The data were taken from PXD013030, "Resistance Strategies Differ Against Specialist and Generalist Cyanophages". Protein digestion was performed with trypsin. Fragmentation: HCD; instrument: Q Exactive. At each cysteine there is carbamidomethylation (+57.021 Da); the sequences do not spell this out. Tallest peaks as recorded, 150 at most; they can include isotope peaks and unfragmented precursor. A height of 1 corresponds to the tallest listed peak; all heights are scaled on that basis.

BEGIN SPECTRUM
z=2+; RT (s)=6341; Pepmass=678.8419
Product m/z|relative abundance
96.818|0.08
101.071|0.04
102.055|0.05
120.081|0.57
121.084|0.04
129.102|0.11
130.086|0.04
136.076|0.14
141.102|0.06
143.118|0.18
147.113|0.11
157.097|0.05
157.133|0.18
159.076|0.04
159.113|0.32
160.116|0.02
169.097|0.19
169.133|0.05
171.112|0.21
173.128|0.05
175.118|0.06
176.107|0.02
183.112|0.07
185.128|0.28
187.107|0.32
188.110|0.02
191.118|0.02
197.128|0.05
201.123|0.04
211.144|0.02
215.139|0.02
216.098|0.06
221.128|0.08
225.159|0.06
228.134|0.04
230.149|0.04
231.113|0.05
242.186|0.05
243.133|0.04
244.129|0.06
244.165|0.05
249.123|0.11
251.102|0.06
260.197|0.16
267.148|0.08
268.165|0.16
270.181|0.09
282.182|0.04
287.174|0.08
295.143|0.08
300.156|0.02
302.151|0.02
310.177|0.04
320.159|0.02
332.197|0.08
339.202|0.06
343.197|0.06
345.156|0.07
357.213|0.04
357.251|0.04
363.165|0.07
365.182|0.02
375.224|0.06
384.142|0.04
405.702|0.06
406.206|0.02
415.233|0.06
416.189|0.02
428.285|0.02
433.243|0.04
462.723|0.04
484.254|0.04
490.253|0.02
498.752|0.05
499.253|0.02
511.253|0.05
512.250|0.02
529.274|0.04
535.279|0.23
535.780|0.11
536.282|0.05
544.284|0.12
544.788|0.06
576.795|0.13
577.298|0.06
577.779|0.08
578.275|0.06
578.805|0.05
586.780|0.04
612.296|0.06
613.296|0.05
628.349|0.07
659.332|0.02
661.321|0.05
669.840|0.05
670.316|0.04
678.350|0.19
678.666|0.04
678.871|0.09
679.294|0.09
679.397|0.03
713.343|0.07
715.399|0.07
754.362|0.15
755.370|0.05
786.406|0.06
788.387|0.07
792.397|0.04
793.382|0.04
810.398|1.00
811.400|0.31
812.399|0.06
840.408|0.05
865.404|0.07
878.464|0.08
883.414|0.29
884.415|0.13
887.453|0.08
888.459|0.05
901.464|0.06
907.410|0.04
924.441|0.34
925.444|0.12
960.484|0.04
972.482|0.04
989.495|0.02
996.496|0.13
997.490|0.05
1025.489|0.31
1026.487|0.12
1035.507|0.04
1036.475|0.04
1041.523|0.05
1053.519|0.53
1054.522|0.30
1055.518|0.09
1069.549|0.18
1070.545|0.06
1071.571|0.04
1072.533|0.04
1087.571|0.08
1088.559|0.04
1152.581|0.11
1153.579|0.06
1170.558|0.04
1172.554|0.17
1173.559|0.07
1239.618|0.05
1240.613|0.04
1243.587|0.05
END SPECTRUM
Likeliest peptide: LAFTNPTTNSYK (0.99)
Modifications: none | Formula: C61H93N15O20 | Error: -2.1 ppm | Explained intensity: 38% | Bond coverage: 11 of 11 | Precursor neutral mass: 1355.669 Da | Peptide ends: one end was not made by the enzyme | Residues the ladder does not order: none
Marked peaks: 120.081 imm. F, 121.084 imm. F 13C, 129.102 y(1)-H2O, 130.086 y(1)-NH3, 136.076 imm. Y, 147.113 y(1), 157.133 a(2), 185.128 b(2), 300.156 internal PTT, 302.151 internal AFT-H2O, 310.177 y(2), 320.159 internal AFT, 332.197 b(3), 345.156 internal FTN-H2O, 363.165 internal FTN, 405.702 y(7)++, 406.206 y(7)++ 13C, 415.233 b(4)-H2O, 433.243 b(4), 462.723 y(8)++, 511.253 y(4), 529.274 b(5)-H2O, 577.779 y(10)-H2O++, 578.275 y(10)-H2O++ 13C, 586.780 y(10)++, 612.296 y(5), 669.840 prec-H2O++, 713.343 y(6), 792.397 y(7)-H2O, 793.382 y(7)-NH3, 810.398 y(7), 811.400 y(7) 13C, 812.399 y(7) 13C2, 907.410 y(8)-NH3, 924.441 y(8), 925.444 y(8) 13C, 960.484 b(9), 1025.489 y(9), 1026.487 y(9) 13C, 1172.554 y(10), 1173.559 y(10) 13C, 1243.587 y(11)